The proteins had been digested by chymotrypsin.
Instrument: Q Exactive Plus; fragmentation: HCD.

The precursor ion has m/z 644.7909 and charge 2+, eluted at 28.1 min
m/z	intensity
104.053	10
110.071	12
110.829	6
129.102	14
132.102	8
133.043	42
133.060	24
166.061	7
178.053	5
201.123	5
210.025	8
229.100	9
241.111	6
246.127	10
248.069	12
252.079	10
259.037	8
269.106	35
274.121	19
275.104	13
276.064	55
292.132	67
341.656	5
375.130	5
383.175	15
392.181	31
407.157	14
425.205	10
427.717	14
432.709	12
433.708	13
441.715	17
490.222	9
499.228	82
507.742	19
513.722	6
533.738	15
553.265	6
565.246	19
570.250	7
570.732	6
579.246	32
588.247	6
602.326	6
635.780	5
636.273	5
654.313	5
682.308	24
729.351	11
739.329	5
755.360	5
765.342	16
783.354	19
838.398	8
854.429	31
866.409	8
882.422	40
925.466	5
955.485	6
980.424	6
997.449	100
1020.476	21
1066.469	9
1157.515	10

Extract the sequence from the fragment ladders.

Precursor record: m/z 644.7909 | charge 2+ | neutral mass 1287.567 Da.

y series read C-terminus first; origin at water plus a proton (19.018):
y1 132.102: +113.084 = L/I
y2 292.132: +160.030 = C(+57.02)
y3 407.157: +115.025 = D
y? 1020.476: +613.319 = an unresolved gap
From the final y ion to the whole peptide (MH+): 268.10 = possibly H + M

Reading the b ions from the N-terminus, with a proton (1.007) as the start:
b2 269.106: +268.099 = possibly H + M
b3 425.205: +156.099 = R
b4 553.265: +128.060 = Q
b5 682.308: +129.043 = E
b6 783.354: +101.046 = T
b7 882.422: +99.068 = V
b8 997.449: +115.027 = D
What remains between the final b ion and the whole peptide (MH+, less water)? 273.11 = possibly C(+57.02) + L/I, or S + W

Combined: {268.099}RQETVDC(+57.02)L. These steps give only the mass of each gap. L stands for leucine or isoleucine, which have the same mass.

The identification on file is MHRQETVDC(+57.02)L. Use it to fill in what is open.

268.099 Da is MH, whose residues add up to 268.099.
Peptide mass: 1287.570 Da (calculated).

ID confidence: 0.99
Fragment matches: 132.102 = y1, 292.132 = y2, 407.157 = y3, 1020.476 = y8, 269.106 = b2, 425.205 = b3, 553.265 = b4, 682.308 = b5, 341.656 = b5(2+), 783.354 = b6, 392.181 = b6(2+), 882.422 = b7, 441.715 = b7(2+), 997.449 = b8, 499.228 = b8(2+), 579.246 = b9(2+), 274.121 = y2-18, 765.342 = b6-18, 383.175 = b6-18(2+), 432.709 = b7-18(2+), 980.424 = b8-17, 490.222 = b8-18(2+), 570.732 = b9-17(2+), 241.111 = a2, 654.313 = a5, 755.360 = a6, 854.429 = a7, 635.780 = parent-18(2+), 636.273 = parent-17(2+), 201.123 = internal TV, 248.069 = internal DC(+57.02)-28, 276.064 = internal DC(+57.02), 375.130 = internal VDC(+57.02), 104.053 = imm. M, 110.071 = imm. H, 133.043 = imm. C(cam)